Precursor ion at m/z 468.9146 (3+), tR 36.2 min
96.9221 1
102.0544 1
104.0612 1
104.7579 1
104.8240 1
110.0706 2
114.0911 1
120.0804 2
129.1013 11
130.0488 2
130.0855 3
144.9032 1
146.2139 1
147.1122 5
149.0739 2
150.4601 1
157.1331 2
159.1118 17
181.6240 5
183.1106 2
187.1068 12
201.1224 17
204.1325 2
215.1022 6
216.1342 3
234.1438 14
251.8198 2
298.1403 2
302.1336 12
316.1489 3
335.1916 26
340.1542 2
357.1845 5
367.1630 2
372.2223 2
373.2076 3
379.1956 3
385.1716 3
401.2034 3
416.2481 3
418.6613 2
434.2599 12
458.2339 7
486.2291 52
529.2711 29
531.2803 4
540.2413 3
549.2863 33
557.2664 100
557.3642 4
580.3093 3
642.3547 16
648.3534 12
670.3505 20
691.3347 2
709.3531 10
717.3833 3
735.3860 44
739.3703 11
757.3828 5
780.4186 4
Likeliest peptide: REAEAISVDVTSK
Assignment confidence: 0.99
Alternatives: n/a
Mods: none
Molecular formula: C58H101N17O23
Theoretical neutral mass: 1403.7256 Da
Explained intensity: 88%
Bond coverage: 10 of 12
Assignments: y1 +K 147.1122, y2 +S 234.1438, y3 +T 335.1916, y4 +V 434.2599, y5 +D 549.2863, y6 +V 648.3534, y7 +S 735.3860, b3 +REA 357.1845, b4 +E 486.2291, b5 +A 557.2664, b6 +I 670.3505, b7 +S 757.3828, b7++ 379.1956, y1-H2O 129.1013, y1-NH3 130.0855, y2-H2O 216.1342, y4-H2O 416.2481, y5-H2O 531.2803, b5-NH3 540.2413, b7-H2O 739.3703, a4 458.2339, a5 529.2711, a6 642.3547, int SV-CO 159.1118, int IS-H2O 183.1106, int SV 187.1068, int IS 201.1224, int VD 215.1022, int DVT-H2O 298.1403, int SVD 302.1336, int DVT 316.1489, int EAIS 401.2034, immonium E 102.0544

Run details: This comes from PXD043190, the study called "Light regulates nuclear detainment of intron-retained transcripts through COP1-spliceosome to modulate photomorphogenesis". The sample was sourced from Arabidopsis thaliana. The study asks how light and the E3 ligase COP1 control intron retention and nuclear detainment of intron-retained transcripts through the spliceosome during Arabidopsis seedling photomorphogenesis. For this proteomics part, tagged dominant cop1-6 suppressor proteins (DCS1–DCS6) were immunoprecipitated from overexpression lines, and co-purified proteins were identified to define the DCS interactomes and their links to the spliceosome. Experimental condition: genotype: DCS2 overexpression (YFP tag); treatment: immunoprecipitation bait DCS2 (YFP tag). The digestion used trypsin. Instrument: Orbitrap Fusion, HCD.